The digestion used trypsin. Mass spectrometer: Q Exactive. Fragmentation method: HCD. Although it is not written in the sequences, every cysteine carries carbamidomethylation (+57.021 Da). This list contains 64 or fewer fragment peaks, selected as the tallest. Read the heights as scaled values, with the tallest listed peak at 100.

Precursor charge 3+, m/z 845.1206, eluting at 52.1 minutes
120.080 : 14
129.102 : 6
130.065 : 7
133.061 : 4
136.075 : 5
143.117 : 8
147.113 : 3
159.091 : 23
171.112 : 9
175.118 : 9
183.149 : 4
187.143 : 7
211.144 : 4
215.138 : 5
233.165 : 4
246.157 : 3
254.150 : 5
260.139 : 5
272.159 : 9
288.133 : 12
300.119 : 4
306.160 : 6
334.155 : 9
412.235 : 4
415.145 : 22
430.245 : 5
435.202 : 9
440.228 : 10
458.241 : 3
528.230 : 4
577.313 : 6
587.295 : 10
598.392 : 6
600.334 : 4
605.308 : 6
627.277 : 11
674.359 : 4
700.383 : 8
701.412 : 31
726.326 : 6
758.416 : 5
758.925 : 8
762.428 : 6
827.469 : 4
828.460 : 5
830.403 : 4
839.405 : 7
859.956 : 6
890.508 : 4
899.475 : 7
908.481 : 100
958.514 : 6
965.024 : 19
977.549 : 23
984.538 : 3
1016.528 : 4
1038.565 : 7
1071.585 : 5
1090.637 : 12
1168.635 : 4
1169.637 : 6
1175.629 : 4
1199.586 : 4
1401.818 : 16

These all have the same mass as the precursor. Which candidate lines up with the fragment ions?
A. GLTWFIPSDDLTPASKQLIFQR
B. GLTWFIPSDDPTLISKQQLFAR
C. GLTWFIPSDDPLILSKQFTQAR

Answer: B, GLTWFIPSDDPTLISKQQLFAR.

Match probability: 99%
Peak assignments: {"908.481": "y16++", "701.412": "y12++", "159.091": "immonium W", "977.549": "y8", "415.145": "internal PSDD", "965.024": "y17++", "1401.818": "y12", "120.080": "immonium F", "1090.637": "y9", "288.133": "internal TW", "587.295": "b5-H2O", "440.228": "b4-H2O", "334.155": "internal WF", "272.159": "b3", "175.118": "y1", "171.112": "b2", "435.202": "internal TWF", "700.383": "b6-H2O", "758.925": "y13++", "143.117": "a2", "1038.565": "y18++", "187.143": "internal LT-CO", "899.475": "y16-H2O++", "605.308": "b5", "762.428": "y6", "859.956": "y15++", "306.160": "internal WF-CO", "577.313": "a5", "430.245": "a4", "215.138": "internal LT", "254.150": "b3-H2O", "260.139": "internal TW-CO", "183.149": "internal IP-CO", "211.144": "internal IP", "300.119": "internal PSD", "458.241": "b4", "246.157": "y2"}